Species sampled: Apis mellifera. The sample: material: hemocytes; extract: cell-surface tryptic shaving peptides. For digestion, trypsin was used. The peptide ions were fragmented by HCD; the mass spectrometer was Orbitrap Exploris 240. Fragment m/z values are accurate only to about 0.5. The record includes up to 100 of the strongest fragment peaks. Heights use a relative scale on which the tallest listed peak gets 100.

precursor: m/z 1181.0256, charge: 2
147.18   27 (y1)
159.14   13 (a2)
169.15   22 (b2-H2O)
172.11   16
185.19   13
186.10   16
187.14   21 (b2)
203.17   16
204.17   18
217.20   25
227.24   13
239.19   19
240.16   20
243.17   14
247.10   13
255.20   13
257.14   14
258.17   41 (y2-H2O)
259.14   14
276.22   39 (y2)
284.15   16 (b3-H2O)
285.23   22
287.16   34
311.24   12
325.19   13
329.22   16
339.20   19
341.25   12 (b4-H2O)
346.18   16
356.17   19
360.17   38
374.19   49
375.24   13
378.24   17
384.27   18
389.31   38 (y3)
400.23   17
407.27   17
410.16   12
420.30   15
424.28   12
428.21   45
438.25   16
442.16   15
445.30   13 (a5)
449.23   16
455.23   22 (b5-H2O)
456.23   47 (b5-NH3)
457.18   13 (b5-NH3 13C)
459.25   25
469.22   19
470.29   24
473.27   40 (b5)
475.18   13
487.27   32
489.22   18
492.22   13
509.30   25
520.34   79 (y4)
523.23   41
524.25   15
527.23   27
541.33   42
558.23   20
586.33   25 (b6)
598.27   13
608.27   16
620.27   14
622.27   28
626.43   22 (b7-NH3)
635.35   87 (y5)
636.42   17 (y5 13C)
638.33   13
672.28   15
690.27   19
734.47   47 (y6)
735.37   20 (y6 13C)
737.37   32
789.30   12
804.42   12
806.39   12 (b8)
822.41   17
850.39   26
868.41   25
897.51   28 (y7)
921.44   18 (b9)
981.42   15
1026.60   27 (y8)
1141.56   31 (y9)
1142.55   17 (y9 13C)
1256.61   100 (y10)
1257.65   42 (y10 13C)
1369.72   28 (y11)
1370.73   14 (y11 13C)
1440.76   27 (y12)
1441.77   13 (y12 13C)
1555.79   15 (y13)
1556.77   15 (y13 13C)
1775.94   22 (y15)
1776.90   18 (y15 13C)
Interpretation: VSDGNLGYDALN(+0.98)DEYVDMIEK (0.98)
Mods: deamidation on N12
Chemical formula: C101H153N23O40S
Precursor mass error: +0.0 ppm
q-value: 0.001
Protein: Heat shock protein 60A (409384, A0A7M7R753)
Position in protein: 489-509
Taxon: Apis mellifera
Measured neutral mass: 2360.037 Da
Order taken from the database: V1-S2, D3-N5, G7-Y8